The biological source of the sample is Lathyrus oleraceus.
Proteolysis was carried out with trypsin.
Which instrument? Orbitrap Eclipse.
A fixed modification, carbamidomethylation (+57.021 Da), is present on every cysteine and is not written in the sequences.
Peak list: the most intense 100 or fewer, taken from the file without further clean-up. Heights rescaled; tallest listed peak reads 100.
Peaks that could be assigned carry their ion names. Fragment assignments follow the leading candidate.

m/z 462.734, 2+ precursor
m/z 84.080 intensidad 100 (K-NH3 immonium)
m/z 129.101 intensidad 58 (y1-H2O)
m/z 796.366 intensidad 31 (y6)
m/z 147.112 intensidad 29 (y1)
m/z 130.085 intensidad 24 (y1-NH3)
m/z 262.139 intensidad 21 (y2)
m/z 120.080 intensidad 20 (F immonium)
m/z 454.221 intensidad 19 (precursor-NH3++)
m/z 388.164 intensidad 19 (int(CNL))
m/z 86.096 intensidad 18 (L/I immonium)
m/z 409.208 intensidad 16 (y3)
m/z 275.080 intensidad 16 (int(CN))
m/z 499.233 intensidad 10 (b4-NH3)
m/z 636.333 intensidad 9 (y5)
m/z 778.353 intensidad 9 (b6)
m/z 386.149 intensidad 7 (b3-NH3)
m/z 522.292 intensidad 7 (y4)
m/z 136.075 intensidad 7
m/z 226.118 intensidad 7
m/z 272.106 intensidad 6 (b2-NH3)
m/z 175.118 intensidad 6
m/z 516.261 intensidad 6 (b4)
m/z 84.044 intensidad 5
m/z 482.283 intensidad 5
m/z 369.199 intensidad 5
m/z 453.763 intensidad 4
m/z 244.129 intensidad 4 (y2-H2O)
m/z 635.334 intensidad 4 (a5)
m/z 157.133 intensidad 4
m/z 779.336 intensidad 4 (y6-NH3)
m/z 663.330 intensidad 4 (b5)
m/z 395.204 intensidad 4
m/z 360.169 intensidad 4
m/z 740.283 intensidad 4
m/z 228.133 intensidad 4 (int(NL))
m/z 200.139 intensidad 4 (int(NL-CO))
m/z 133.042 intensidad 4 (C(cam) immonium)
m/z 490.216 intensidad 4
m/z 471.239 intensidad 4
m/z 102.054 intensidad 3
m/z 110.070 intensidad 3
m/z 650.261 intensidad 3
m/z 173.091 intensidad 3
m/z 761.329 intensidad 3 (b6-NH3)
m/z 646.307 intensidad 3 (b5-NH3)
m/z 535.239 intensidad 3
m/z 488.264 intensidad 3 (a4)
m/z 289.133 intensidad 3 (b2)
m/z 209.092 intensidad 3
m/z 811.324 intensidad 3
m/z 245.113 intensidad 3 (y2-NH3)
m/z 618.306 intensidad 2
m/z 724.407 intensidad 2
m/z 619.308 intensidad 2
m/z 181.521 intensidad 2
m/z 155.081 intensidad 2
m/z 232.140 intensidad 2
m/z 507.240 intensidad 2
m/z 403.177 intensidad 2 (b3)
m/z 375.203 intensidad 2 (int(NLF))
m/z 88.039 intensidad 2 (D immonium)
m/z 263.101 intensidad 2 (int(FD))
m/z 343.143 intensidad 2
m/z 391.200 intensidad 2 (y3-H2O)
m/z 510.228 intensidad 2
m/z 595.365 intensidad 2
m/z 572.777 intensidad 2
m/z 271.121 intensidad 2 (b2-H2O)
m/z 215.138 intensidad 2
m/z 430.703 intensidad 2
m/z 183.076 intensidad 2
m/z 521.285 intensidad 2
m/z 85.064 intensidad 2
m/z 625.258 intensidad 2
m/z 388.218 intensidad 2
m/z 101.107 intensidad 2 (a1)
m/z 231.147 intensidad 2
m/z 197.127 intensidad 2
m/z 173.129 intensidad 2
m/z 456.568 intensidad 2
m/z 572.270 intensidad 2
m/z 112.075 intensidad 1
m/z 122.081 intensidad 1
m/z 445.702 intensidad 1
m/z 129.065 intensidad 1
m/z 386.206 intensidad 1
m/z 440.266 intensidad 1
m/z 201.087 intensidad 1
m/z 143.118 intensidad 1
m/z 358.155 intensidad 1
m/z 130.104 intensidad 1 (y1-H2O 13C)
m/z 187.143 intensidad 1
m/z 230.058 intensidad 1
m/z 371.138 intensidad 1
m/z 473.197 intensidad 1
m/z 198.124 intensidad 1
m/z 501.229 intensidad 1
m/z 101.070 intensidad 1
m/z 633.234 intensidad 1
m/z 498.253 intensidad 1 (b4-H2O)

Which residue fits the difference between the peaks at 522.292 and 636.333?
Here the gap is 114.041, a match for asparagine (N) with its residue mass of 114.043.

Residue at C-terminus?
K, lysine.

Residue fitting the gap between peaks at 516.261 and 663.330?
The step is 147.069; phenylalanine (F) has residue mass 147.068 and matches it.

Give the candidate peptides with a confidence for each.
1. KCNLFDK	very strong, 99%
Likely also present: LADDDYGR/2 at m/z 462.71, with y1 175.118, y2 232.140, y3 395.204, y4 510.228, y5 625.258, y6 740.283, y7 811.324